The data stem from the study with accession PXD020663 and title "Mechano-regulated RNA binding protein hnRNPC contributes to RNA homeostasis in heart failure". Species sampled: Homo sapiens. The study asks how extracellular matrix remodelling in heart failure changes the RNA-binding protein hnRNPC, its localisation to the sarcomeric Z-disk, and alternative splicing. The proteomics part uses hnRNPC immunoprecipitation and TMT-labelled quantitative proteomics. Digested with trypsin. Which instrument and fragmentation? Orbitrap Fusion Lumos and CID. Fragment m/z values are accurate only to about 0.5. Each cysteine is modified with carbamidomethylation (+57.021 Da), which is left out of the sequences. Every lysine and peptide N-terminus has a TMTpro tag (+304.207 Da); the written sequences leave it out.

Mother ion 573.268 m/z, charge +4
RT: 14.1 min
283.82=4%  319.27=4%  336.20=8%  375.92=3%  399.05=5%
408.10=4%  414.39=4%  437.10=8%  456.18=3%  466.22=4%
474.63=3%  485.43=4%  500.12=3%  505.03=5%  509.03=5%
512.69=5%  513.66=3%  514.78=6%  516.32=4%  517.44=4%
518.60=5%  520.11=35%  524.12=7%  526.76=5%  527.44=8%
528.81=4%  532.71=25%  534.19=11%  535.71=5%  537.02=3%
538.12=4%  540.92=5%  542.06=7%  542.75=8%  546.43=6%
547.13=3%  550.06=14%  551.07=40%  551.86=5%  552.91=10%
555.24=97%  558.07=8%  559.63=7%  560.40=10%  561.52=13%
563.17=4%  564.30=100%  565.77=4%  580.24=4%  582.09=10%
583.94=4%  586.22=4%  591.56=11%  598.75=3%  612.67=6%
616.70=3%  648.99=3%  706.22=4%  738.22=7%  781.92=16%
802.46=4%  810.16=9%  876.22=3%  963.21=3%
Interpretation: TQHGSGSGHSSSYEQHGSR [0.99]
Calculated monoisotopic mass: 2289.0443 Da | Intensity explained: 8% | Bonds covered: 5 of 18 | Protein's organism: Homo sapiens | Observed mass: 2289.043 Da | Residues the ladder does not order: T1-Q2, S5-Q15, G17-R19
Peak assignments:
319.27 y3
456.18 y4
781.92 y15++
810.16 y16++
534.19 b2
560.40 y10-H2O++